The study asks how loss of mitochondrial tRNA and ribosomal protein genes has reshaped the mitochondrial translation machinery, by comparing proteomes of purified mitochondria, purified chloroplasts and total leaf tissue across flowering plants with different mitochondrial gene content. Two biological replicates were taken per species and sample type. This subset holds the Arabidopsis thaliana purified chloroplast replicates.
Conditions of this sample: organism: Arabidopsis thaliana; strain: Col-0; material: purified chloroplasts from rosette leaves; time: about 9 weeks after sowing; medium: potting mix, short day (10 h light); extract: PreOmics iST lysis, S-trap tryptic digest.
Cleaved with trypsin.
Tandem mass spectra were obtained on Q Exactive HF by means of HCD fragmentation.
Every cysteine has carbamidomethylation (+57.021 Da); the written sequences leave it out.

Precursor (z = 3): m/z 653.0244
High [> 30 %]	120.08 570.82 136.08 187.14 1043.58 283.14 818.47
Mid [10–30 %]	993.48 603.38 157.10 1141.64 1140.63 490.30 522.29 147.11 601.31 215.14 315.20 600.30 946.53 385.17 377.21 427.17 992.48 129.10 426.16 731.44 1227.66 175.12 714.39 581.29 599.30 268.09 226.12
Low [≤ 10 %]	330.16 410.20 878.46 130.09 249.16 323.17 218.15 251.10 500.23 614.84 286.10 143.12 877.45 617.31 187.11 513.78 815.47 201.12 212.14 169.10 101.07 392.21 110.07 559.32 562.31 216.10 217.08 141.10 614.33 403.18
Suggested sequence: TIDTSVISPPQSQILTTR
Estimated confidence: 99%
Close rivals: none
PTMs: none
Molecular formula: C84H145N23O30
Precursor mass error: -0.7 ppm
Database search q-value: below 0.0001
Protein: Glutamyl-tRNA(Gln) amidotransferase subunit A, chloroplastic/mitochondrial (GATA, Q9LI77)
Residues: 33-50
Observed mass: 1956.051 Da
Residues whose order the peaks leave open: T1-I2, T4-V6
Ions assigned: 101.07: Imm-Q, 169.10: internal SV-18, 175.12: y1, 187.11: internal SV, 187.14: a2, 201.12: internal IS, 215.14: b2, 216.10: internal QS, 217.08: internal DT, 226.12: internal PQ, 323.17: internal PPQ, 330.16: b3, 377.21: y3, 403.18: internal DTSV, 410.20: internal SPPQ, 490.30: y4, 500.23: b5-18, 513.78: y9-17^2, 522.29: y9^2, 562.31: y10-17^2, 570.82: y10^2, 599.30: b6-18, 603.38: y5, 614.33: y11^2, 614.84: y11^2 13C, 617.31: b6, 731.44: y6, 818.47: y7, 946.53: y8, 1043.58: y9, 1140.63: y10, 1141.64: y10 13C, 1227.66: y11